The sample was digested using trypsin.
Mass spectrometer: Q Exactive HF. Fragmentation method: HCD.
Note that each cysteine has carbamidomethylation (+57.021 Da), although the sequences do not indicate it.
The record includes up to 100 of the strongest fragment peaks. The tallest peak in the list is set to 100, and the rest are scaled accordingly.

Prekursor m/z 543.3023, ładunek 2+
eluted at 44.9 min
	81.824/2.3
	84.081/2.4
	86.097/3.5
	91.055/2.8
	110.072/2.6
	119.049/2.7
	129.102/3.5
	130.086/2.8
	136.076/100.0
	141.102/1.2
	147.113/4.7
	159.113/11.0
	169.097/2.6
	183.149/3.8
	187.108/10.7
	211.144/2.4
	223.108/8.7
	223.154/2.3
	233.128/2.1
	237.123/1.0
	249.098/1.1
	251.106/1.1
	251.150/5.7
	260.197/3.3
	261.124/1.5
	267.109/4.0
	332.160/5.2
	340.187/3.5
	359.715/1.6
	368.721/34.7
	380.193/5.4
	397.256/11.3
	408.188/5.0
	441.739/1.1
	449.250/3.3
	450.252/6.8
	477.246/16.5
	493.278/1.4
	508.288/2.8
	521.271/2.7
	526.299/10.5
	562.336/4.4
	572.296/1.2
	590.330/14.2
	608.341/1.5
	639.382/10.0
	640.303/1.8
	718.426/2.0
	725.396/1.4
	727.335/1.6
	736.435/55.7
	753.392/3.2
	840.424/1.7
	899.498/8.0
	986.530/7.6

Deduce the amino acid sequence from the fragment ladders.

The precursor sits at m/z 543.3023 with charge 2+, so the neutral mass is 1084.590 Da.

y series, C-terminal residue first, counted from water plus a proton (19.018):
y1 147.113: +128.095 = K
y2 260.197: +113.084 = L/I
y3 397.256: +137.059 = H
y4 526.299: +129.043 = E
y5 639.382: +113.083 = L/I
y6 736.435: +97.053 = P
y7 899.498: +163.063 = Y
y8 986.530: +87.032 = S
Whole peptide (MH+) minus the last y ion: 99.07 = V

The matched sequence, VSYPIEHIK, has a theoretical mass of 1084.592 Da. Telling L from I takes more than these masses.

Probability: 99%
Fragment ions: 147.113 [y1]; 260.197 [y2]; 397.256 [y3]; 526.299 [y4]; 639.382 [y5]; 736.435 [y6]; 368.721 [y6++]; 899.498 [y7]; 450.252 [y7++]; 986.530 [y8]; 187.108 [b2]; 129.102 [y1-H2O]; 130.086 [y1-NH3]; 508.288 [y4-H2O]; 718.426 [y6-H2O]; 359.715 [y6-H2O++]; 441.739 [y7-NH3++]; 169.097 [b2-H2O]; 332.160 [b3-H2O]; 159.113 [a2]; 183.149 [internal-PI-CO]; 211.144 [internal-PI]; 223.154 [internal-HI-CO]; 233.128 [internal-YP-CO]; 249.098 [internal-EH-H2O]; 251.150 [internal-HI]; 261.124 [internal-YP]; 267.109 [internal-EH]; 340.187 [internal-PIE]; 380.193 [internal-IEH]; 477.246 [internal-PIEH]; 493.278 [internal-IEHI]; 590.330 [internal-PIEHI]; 84.081 [immonium K-NH3]; 86.097 [immonium L/I]; 110.072 [immonium H]; 136.076 [immonium Y]